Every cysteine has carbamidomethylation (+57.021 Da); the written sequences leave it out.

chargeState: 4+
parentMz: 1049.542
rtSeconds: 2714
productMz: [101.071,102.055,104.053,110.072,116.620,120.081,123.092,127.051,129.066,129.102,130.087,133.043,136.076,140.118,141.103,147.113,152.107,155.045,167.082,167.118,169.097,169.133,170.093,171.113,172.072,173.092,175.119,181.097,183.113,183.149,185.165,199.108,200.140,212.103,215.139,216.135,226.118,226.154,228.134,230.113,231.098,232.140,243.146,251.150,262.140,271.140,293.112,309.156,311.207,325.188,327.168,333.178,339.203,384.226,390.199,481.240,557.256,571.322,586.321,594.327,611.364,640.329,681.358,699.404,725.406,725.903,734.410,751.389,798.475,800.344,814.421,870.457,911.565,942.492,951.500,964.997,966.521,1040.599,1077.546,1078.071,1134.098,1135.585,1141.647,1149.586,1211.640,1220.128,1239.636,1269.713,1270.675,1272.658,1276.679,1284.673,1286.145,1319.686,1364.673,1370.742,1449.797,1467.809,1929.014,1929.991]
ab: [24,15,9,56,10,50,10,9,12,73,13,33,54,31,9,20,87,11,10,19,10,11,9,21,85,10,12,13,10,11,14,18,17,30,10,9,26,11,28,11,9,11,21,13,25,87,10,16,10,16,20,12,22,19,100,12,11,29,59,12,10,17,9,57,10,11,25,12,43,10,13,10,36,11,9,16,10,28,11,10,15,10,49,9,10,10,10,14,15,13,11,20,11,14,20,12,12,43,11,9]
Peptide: GNVINLSLGFSHPVDHQLPAGITAECPTQTEIVLK(cr)GADK
Certainty: firm, 99%
Close rivals: none
Chemical formula: C185H296N50O59S | Theoretical neutral mass: 4194.1419 Da | Share of listed intensity explained: 74% | Organism: Escherichia coli
Labelled peaks:
- y4, 390.199
- b3, 271.140
- b2, 172.072
- y1-H2O, 129.102
- y5, 586.321
- y6, 699.404
- imm. H, 110.072
- imm. F, 120.081
- y10, 1141.647
- y13, 1467.809
- y7, 798.475
- y8, 911.565
- imm. C(cam), 133.043
- internal-TQ-H2O, 212.103
- y10++, 571.322
- y9, 1040.599
- internal-IN, 228.134
- internal-PAG, 226.118
- y2, 262.140
- y13++, 734.410
- imm. Q, 101.071
- internal-QLP, 339.203
- internal-LG, 171.113
- a3, 243.146
- b26++, 1364.673
- internal-PTQ, 327.168
- b25++, 1284.673
- y1, 147.113
- b4, 384.226
- internal-PT, 199.108
- internal-IN-CO, 200.140
- b18++, 964.997
- internal-K(cr)GA, 325.188
- internal-PTQ-H2O, 309.156
- b22++, 1134.098
- imm. E, 102.055
- y11, 1269.713
- b13-NH3, 1319.686
- internal-PT-H2O, 181.097
- y14++, 814.421
- y1-NH3, 130.087
- internal-AG, 129.066
- b5-NH3, 481.240
- y12, 1370.742
- y3, 333.178
- y13-H2O, 1449.797
- b6-NH3, 594.327
- b21++, 1077.546
- b18, 1929.014
- internal-PTQTE, 557.256
- b2-NH3, 155.045
- internal-TQ, 230.113
- y13-NH3++, 725.903
- internal-IT, 215.139
- internal-TA, 173.092
- b24-NH3++, 1211.640
- b24++, 1220.128
- b12, 1239.636
- y13-H2O++, 725.406
- internal-PA, 169.097
- internal-PA-CO, 141.103
- y18+++, 681.358
- internal-TE, 231.098

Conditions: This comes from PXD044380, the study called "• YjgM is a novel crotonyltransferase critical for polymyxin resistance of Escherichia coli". Organism(s): Escherichia coli. The sample: material: whole-cell protein; genotype: wild type; extract: crotonyl-lysine peptide enrichment. enzyme=trypsin. Peptides were fragmented with HCD and the spectra were recorded on Q Exactive.